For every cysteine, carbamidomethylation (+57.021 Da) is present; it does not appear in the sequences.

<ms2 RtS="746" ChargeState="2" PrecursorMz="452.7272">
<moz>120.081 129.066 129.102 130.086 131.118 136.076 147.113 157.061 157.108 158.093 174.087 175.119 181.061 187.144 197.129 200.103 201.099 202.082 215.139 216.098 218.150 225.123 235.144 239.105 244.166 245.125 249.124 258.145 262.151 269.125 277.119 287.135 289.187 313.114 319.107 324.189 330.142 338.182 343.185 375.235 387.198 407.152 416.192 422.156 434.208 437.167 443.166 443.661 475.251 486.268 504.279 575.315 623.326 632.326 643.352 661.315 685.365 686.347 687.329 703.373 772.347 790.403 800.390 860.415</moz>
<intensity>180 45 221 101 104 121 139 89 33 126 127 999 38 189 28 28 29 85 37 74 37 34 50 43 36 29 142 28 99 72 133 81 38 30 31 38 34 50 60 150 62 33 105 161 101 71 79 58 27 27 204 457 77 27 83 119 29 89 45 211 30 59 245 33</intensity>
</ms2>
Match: NSQAEISR (99%)
Molecular formula: C35H61N13O15
Precursor error: -1.3 ppm
Intensity explained: 48%
Cleavages seen: 7 of 7
Protein: Ribosomal protein S6 kinase alpha-5 (RPS6KA5, O75582)
Organism: Homo sapiens
Measured neutral mass: 903.440 Da
Fragment assignments: 157.108 [y1-H2O]; 158.093 [y1-NH3]; 174.087 [a2]; 175.119 [y1]; 200.103 [int. QA]; 202.082 [b2]; 216.098 [int. SQ]; 245.125 [y2-NH3]; 262.151 [y2]; 269.125 [int. SQA-H2O]; 287.135 [int. SQA]; 313.114 [b3-NH3]; 330.142 [b3]; 343.185 [y6-H2O++]; 375.235 [y3]; 486.268 [y4-H2O]; 504.279 [y4]; 575.315 [y5]; 685.365 [y6-H2O]; 686.347 [y6-NH3]; 703.373 [y6]; 790.403 [y7]

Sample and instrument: The sample originates from Homo sapiens. Experimental condition: strain: MOLM-14; material: cells; genotype: NRAS G12C; extract: multiplexed kinase inhibitor bead enrichment. The enzyme used for digestion was trypsin. The measurements used Q Exactive HF as the mass spectrometer and HCD for fragmentation.